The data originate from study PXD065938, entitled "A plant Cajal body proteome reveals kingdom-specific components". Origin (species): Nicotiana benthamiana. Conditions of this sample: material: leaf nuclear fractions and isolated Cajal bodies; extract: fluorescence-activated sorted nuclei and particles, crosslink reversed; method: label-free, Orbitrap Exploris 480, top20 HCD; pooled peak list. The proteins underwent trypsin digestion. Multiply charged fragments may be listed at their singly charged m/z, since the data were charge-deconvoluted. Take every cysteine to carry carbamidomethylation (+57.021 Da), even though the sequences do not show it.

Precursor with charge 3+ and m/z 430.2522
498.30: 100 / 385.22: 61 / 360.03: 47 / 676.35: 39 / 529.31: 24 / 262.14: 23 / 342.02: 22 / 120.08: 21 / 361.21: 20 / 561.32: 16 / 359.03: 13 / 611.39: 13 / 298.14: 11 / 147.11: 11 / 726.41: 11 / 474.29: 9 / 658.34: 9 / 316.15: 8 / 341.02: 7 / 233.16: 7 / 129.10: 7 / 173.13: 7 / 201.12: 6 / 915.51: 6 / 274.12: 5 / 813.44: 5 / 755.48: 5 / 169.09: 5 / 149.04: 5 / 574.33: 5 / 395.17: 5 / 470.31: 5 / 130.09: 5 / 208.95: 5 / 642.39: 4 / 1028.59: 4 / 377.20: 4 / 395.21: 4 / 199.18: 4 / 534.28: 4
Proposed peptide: FLLCLLPERK (confidence 98%)
Modified residues: only the fixed ones; Molecular formula: C60H101N15O14S; Monoisotopic mass: 1287.7373 Da; Error: -2.0 ppm; Measured neutral mass: 1287.735 Da
Identified fragments:
529.31: y4
120.08: imm(F)
147.11: y1
233.16: a2
129.10: y1-H2O
915.51: y7
755.48: y6
130.09: y1-NH3
642.39: y5
1028.59: y8
534.28: b4